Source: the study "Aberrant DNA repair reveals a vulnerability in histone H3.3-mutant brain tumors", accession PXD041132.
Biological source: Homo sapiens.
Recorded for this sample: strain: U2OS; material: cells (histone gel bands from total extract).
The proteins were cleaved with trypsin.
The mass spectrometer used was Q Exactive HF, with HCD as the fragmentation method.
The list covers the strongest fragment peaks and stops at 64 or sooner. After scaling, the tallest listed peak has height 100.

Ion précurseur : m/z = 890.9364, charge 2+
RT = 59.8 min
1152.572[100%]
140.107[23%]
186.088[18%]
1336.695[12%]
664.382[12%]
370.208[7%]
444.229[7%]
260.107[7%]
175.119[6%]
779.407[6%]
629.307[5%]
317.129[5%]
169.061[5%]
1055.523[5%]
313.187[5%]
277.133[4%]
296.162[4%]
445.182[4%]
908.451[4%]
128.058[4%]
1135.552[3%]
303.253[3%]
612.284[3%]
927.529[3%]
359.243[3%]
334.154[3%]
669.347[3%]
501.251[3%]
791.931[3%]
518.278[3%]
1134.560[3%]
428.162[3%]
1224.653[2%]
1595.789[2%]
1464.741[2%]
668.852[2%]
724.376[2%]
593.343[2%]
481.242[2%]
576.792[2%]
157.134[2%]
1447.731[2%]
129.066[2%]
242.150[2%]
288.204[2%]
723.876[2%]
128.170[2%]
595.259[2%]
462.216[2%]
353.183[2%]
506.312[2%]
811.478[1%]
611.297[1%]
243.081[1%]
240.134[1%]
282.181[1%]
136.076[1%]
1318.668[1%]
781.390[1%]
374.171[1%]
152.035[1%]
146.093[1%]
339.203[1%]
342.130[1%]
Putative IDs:
#1 GQMQK(prop)PFEDASFALR - very likely
Theoretical neutral mass: 1779.8614 Da
Explained intensity: 74%
Measured neutral mass: 1779.858 Da
Stretches of unproven order: G1-Q2
Peak labels: b2-NH3 at 169.06, y1 at 175.12, b2 at 186.09, internal QM at 260.11, internal K(prop)P at 282.18, y2 at 288.20, internal QK(prop) at 313.19, b3 at 317.13, y3 at 359.24, internal PFE at 374.17, b4-NH3 at 428.16, internal MQK(prop) at 444.23, b4 at 445.18, y4 at 506.31, y10++ at 576.79, y5 at 593.34, b5-H2O at 611.30, b5-NH3 at 612.28, b5 at 629.31, y6 at 664.38, y11++ at 668.85, y11++ iso1 at 669.35, y12-H2O++ at 723.88, y12-NH3++ at 724.38, y7 at 779.41, y8 at 908.45, y9 at 1055.52, y10-H2O at 1134.56, y10-NH3 at 1135.55, y10 at 1152.57, y11-H2O at 1318.67, y11 at 1336.70, y12-NH3 at 1447.73, y12 at 1464.74, y13 at 1595.79